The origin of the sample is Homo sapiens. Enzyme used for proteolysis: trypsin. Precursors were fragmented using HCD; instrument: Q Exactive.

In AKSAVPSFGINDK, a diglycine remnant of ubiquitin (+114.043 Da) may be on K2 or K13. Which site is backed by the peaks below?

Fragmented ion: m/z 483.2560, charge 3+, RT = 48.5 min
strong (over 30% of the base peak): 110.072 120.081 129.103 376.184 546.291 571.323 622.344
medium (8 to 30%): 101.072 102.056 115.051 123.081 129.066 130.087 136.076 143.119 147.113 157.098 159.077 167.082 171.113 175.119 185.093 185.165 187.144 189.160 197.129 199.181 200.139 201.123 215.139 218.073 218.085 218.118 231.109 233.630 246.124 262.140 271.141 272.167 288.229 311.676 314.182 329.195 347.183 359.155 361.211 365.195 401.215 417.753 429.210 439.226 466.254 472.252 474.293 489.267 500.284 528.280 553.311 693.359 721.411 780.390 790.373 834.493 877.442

Placement on K2 fits y1 at 147.113, y5 at 546.291 and b5 at 571.323; placement on K13 does not. It sits on K2: AK(gg)SAVPSFGINDK.

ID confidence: 99%
Labelled peaks:
147.113,y1
262.140,y2
376.184,y3
489.267,y4
546.291,y5
693.359,y6
347.183,y6(2+)
780.390,y7
877.442,y8
439.226,y8(2+)
314.182,b2
401.215,b3
472.252,b4
571.323,b5
129.103,y1-H2O
130.087,y1-NH3
359.155,y3-NH3
528.280,y5-H2O
553.311,b5-H2O
500.284,internal-K(gg)SAV
120.081,immonium F